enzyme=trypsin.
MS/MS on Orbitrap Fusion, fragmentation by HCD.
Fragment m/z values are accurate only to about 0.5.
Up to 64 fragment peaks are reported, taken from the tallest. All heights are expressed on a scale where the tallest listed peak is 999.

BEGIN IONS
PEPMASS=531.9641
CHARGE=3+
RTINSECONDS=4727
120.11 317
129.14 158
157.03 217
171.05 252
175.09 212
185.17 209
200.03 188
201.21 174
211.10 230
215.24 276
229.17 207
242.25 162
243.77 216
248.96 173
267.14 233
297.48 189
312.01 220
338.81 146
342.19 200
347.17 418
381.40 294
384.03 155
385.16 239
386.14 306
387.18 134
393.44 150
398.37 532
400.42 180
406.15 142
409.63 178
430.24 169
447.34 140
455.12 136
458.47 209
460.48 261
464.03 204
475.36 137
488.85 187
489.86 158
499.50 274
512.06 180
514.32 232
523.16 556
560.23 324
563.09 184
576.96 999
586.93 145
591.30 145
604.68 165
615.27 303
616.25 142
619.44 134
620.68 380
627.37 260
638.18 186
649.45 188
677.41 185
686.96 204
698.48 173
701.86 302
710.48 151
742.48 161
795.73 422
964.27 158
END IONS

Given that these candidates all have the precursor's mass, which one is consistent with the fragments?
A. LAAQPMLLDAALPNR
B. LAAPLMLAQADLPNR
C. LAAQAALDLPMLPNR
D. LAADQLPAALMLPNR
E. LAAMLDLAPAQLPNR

E, that is, LAAMLDLAPAQLPNR. Totals of matched b and y ions: 5 for A, 5 for B, 7 for C, 5 for D and 12 for E.

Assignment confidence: near certain
Matched peaks:
157.03,a2 or y1-H2O
175.09,y1
185.17,b2
386.14,y3
398.37,y7(2+)
400.42,b8(2+)
604.68,y11(2+) or b12(2+)
615.27,b6
616.25,b6 isotope
627.37,y5
698.48,y6
710.48,b14(2+) or b7-H2O
795.73,y7